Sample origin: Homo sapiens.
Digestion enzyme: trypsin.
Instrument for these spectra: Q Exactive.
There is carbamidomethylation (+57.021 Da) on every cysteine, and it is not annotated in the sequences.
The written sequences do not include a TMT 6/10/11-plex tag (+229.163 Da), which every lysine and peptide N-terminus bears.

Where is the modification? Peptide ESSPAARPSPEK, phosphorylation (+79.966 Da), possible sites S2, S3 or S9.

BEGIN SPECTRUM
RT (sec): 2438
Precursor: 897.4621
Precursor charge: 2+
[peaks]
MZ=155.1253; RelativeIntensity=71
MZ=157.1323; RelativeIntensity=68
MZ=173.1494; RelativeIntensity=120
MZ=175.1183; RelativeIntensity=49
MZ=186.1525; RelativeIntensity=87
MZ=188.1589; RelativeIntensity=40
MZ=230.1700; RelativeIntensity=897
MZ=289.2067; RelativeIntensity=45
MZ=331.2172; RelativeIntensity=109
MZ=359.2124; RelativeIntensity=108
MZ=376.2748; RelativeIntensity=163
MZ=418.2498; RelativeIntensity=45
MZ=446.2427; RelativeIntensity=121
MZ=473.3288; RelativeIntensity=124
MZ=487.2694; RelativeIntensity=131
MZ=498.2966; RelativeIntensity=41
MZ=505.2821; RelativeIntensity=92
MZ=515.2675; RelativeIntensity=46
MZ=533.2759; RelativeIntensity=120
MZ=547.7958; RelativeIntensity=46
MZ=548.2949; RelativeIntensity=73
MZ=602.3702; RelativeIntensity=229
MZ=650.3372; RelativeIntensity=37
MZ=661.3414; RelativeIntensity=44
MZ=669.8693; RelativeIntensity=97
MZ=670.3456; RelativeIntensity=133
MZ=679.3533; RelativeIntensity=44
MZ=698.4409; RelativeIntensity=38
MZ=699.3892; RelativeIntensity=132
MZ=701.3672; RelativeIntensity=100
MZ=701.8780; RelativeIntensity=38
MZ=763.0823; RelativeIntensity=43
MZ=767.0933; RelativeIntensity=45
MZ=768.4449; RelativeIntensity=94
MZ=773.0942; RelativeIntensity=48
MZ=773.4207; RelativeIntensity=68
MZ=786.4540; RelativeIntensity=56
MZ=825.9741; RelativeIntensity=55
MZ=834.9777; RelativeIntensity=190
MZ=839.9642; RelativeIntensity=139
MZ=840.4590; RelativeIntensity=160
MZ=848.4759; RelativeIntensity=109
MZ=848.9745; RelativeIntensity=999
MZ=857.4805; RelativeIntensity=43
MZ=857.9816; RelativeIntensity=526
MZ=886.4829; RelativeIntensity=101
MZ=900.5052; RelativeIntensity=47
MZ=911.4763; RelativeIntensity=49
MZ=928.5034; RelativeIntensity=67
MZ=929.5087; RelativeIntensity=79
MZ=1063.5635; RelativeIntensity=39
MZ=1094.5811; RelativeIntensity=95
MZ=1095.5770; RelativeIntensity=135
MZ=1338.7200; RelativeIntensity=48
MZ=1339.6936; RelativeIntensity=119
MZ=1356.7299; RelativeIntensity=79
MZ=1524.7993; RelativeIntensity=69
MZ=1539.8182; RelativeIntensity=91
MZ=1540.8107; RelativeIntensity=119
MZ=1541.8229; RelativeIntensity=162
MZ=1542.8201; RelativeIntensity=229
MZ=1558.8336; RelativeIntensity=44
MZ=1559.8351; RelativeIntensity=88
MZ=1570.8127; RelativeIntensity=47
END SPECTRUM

So it is S9: ESSPAARPS(+79.97)PEK. Modification at S9 explains b3 at 533.2759, b5 at 701.3672 and b7 at 928.5034; modification at S3 does not. When tested against b2 at 446.2427, b3 at 533.2759 and b5 at 701.3672, the placement at S9 holds and the placement at S2 does not.

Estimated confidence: near certain
Annotated peaks:
y1: 376.2748
y3: 602.3702
b1: 359.2124
b2: 446.2427
b3: 533.2759
b5: 701.3672
b7: 928.5034
y5-H3PO4: 768.4449
y7-H3PO4++: 498.2966
b3-H2O: 515.2675
b7-NH3: 911.4763
b9-H3PO4: 1094.5811
b9-H3PO4++: 547.7958
a1: 331.2172
a2: 418.2498
a3: 505.2821
a7: 900.5052
prec-H3PO4++: 848.4759
intact tag: 230.1700
b7 isotope: 929.5087